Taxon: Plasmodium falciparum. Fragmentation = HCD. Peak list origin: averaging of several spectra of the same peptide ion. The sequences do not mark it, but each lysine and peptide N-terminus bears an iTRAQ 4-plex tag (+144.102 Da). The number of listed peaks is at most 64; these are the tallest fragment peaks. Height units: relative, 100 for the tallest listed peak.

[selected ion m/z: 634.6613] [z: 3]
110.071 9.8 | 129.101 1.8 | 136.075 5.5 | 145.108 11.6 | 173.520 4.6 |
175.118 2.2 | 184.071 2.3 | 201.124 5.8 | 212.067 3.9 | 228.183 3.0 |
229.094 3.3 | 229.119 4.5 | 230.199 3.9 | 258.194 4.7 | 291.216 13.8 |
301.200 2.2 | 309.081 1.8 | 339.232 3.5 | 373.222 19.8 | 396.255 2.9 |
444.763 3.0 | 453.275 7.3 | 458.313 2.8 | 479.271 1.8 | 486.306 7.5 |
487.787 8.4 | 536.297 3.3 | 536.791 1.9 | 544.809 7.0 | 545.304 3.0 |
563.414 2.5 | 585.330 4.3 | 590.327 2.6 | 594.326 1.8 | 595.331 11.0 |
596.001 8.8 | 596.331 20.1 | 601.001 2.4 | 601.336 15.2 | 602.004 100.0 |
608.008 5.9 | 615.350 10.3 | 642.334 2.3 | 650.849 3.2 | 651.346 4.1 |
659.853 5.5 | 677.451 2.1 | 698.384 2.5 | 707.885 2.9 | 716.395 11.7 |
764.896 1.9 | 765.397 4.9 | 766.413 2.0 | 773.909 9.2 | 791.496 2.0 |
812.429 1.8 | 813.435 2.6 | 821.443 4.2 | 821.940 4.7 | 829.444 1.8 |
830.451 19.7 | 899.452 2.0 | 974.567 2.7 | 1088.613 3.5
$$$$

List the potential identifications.
LDLETNS(+79.97)NNNKK
Certainty: very high, 99%

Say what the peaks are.
145.108 [intact tag] | 201.124 [internal-DL-CO] | 229.094 [internal-NN] | 229.119 [internal-DL] | 230.199 [a_1] | 258.194 [b_1] | 291.216 [y_1] | 339.232 [y_3(2+)] | 373.222 [b_2] | 396.255 [y_4(2+)] | 444.763 [y_5-NH3(2+)] | 453.275 [y_5(2+)] | 458.313 [a_3] | 486.306 [b_3] | 487.787 [y_6-H3PO4(2+)] | 544.809 [y_7-H3PO4(2+)] | 545.304 [y_7-H3PO4(2+) isotope] | 563.414 [y_2] | 595.331 [y_8-H3PO4(2+)] | 602.004 [prec-H3PO4(3+)] | 615.350 [b_4] | 659.853 [y_9-H3PO4(2+)] | 677.451 [y_3] | 698.384 [b_5-H2O] | 716.395 [b_5] | 773.909 [y_11-H3PO4(2+)] | 791.496 [y_4] | 812.429 [b_6-H2O] | 974.567 [y_6-H3PO4] | 1088.613 [y_7-H3PO4]

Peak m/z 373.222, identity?
The identity of the m/z 373.222 peak is b_2: the first 2 residues (LD), charge 1+.

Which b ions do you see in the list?
b1, b2, b3, b4 and b5.

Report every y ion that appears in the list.
y1, y2, y3, y4 and y5.